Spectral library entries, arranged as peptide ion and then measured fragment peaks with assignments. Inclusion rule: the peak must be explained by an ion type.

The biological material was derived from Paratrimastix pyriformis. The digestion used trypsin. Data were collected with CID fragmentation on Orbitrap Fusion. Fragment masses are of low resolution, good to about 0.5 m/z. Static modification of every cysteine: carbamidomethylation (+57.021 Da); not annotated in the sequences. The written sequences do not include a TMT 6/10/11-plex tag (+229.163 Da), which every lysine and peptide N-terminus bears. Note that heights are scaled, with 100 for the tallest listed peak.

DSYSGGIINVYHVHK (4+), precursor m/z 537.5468
398.73  10 b6++
413.80  31 y8+++
455.35  12 b7++
456.97  20 y5++
470.36  9 y10+++
489.34  18 y11+++
506.58  18 y6++
511.91  10 b8++
518.41  8 y12+++
563.59  70 y7++
618.42  9 b10++
620.09  100 y8++
704.97  6 y10++
733.45  5 y11++
739.40  3 b5
796.39  30 b6
797.48  10 b6 isotope
909.50  18 b7
P(correct): 0.99

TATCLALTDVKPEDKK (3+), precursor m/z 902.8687
367.54  31 y2++
503.27  10 b3
537.79  11 y5++
663.28  16 b4
716.81  36 y6++
733.47  100 y2
734.50  62 y2 isotope
776.32  14 b5
847.45  31 b6
848.62  35 y3
849.66  10 y3 isotope
987.85  71 b14++
1022.79  10 y12++
1061.64  10 b8
1074.65  72 y5
1176.69  55 b9
1275.80  48 b10
P(correct): 0.99

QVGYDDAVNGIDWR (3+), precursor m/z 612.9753
358.28  4 b1
361.23  23 y2
362.21  5 y2 isotope
380.90  13 y6++
430.44  8 y7++
454.40  22 b6++
457.31  9 b2
465.95  3 y8++
476.23  37 y3
477.27  10 y3 isotope
489.90  78 b7++
530.46  8 b8-H2O++
539.55  100 b8++
589.29  12 y4
590.35  4 y4 isotope
596.34  14 b9++
625.07  44 b10++
646.26  36 y5
672.39  5 b11-H2O++
677.33  14 b4
743.25  18 y6-NH3
744.35  8 y6-NH3 isotope
760.34  68 y6
761.39  32 y6 isotope
792.49  5 b5
859.49  10 y7
860.47  6 y7 isotope
907.45  15 b6
908.43  7 b6 isotope
978.48  43 b7
979.53  28 b7 isotope
1077.55  8 b8
1078.51  6 b8 isotope
P(correct): 0.99

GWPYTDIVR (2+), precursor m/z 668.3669
257.23  3 y2-NH3
259.28  3 a1
287.28  17 b1
387.26  65 y3
388.26  4 y3 isotope
445.30  25 a2
473.25  41 b2
659.41  20 parent-H2O++
733.38  7 b4
834.50  5 b5
846.57  3 y7-NH3
863.53  65 y7
949.58  100 b6
1032.64  20 y8-NH3
1049.65  12 y8
1062.54  16 b7
1161.66  20 b8
1162.59  4 b8 isotope
P(correct): 0.99

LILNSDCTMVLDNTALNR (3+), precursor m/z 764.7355
289.21  10 y2
343.08  4 b1
402.28  14 y3
403.25  4 y3 isotope
473.24  15 y4
474.27  5 y4 isotope
569.38  5 b3
574.09  25 y10++ or y5
630.54  53 b9-H2O++
639.79  17 b9++
683.37  6 b4
689.02  100 b10++
745.75  34 b11++
785.31  6 y7-H2O
786.35  11 y7-NH3
787.41  3 y7-NH3 isotope
803.32  38 y7
804.37  15 y7 isotope
860.03  5 b13++
885.51  4 b6
898.48  7 y8-H2O
899.38  11 y8-NH3
900.36  6 y8-NH3 isotope
901.66  15 b14-H2O++
916.47  32 y8
917.65  20 y8 isotope
937.45  53 b15-H2O++
946.40  10 b15++
998.55  3 y9-NH3
1015.62  13 y9
1016.54  7 y9 isotope
1045.59  4 b7
1146.67  12 y10 or b8
1277.71  9 b9
1278.79  8 b9 isotope
1376.85  6 b10
1377.86  3 b10 isotope
P(correct): 0.99